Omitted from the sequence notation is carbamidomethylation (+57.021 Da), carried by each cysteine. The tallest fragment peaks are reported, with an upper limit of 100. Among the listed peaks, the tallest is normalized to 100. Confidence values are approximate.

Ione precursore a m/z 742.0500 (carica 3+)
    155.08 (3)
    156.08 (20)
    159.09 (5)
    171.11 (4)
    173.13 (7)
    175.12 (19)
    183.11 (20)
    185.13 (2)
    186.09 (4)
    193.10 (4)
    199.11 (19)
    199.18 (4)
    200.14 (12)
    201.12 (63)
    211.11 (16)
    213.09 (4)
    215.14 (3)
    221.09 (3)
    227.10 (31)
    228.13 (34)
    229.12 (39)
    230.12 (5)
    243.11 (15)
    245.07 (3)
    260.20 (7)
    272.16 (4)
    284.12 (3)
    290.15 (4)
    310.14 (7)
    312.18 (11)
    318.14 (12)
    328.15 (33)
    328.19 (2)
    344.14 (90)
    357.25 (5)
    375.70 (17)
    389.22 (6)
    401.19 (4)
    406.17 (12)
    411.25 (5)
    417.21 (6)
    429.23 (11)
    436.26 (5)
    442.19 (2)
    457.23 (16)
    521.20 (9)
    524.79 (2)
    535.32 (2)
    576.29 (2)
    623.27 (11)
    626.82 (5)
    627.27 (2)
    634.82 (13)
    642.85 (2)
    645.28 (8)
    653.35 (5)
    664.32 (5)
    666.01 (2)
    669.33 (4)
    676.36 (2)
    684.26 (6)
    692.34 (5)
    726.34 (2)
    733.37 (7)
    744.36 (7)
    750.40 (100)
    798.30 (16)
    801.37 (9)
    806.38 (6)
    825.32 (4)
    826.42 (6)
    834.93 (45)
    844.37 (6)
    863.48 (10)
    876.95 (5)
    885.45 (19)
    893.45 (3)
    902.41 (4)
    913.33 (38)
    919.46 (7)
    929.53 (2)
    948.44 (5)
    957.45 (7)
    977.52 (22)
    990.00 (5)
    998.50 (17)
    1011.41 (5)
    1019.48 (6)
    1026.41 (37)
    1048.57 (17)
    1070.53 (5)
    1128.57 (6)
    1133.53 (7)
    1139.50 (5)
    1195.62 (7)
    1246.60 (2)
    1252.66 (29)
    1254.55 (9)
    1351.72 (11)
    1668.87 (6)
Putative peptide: INPETPGYVGFANLPNQVHR selected as M+1 (0.90)
Theoretical neutral mass: 2222.1232 Da; Share of listed intensity explained: 42%; From protein: Septin-2 (SEPTIN2, Q15019); Protein positions: 10-29; Precursor neutral mass: 2223.128 Da (M+1 peak); Order not shown by the fragments: I1-N2, P3-E4, P6-Y8, N16-Q17
Peak labels:
m/z 750.40: y6
m/z 834.93: y15++
m/z 228.13: b2
m/z 328.15: int. PET
m/z 1252.66: y11
m/z 977.52: y8
m/z 885.45: y16++
m/z 175.12: y1
m/z 998.50: y18++
m/z 375.70: y6++
m/z 1048.57: y9
m/z 211.11: b2-NH3
m/z 200.14: a2
m/z 318.14: int. PGY
m/z 1351.72: y12
m/z 312.18: y2
m/z 863.48: y7
m/z 310.14: int. PET-H2O
m/z 733.37: y6-NH3
m/z 1195.62: y10
m/z 417.21: int. PGYV
m/z 826.42: y15-NH3++
m/z 1668.87: y15
m/z 411.25: y3
m/z 653.35: y5
m/z 990.00: y18-NH3++
m/z 876.95: y16-NH3++
m/z 626.82: y11++
m/z 442.19: int. NPET
m/z 524.79: y9++
m/z 676.36: y12++
m/z 576.29: int. PNQVH
m/z 1246.60: b12
m/z 666.01: y18+++

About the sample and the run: The specimen is from Homo sapiens. Precursor fragmentation: HCD.